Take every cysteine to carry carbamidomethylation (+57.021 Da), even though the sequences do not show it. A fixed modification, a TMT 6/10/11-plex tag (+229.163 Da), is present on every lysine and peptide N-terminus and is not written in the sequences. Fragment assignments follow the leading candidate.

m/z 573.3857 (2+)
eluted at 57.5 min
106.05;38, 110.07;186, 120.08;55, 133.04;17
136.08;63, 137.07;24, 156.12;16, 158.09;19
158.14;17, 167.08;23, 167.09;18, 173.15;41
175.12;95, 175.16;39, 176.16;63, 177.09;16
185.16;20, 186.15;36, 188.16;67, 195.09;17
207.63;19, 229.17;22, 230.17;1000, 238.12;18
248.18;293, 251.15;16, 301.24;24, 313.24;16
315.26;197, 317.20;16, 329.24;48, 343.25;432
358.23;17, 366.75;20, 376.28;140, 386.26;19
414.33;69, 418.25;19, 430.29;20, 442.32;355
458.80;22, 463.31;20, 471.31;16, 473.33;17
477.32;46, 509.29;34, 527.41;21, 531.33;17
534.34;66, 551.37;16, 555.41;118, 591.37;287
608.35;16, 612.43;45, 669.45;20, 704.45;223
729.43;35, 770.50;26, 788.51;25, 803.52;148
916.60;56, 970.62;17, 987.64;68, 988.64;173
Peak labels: 376.28: y1 +K | 477.32: y2 +T | 534.34: y3 +G | 591.37: y4 +G | 704.45: y5 +I | 803.52: y6 +V | 343.25: b1 +L | 442.32: b2 +V | 555.41: b3 +I | 612.43: b4 +G | 669.45: b5 +G | 770.50: b6 +T | 315.26: a1 | 414.33: a2 | 527.41: a3 | 230.17: tag ion
Proposed peptide: LVIGGTK
Est. probability: 95%
Close rivals: IVLGGTK (prob. 5%)
The sequence fits with Ile and with Leu.
Modifications: only the fixed ones | Chemical formula: C47[13C]8H98N10[15N]2O13 | Monoisotopic mass: 1144.7585 Da | Share of listed intensity explained: 62% | Cleavages seen: 6 of 6 | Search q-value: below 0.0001 | Neutral mass: 1144.757 Da

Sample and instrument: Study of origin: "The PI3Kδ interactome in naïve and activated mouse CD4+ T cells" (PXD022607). The sample was taken from Mus musculus. Affinity purification of biotin-tagged PI3K p110δ from primary mouse CD4+ T cells, compared with control purifications from BirA-only mice, identifies the p110δ interactome. Purifications from unstimulated and TCR-stimulated cells were compared, and the interactome of naïve CD4+ T cells was compared with that of IL-2-expanded T cell blasts. Three independent experiments were TMT10plex-labelled and pooled. Sample conditions: material: CD4+ T cell blasts; extract: streptavidin affinity purification; mixed: p110δ-AviTag vs control pull-down, unstimulated vs TCR-stimulated. Digestion protease: trypsin. MS/MS on Q Exactive Plus, fragmentation by HCD.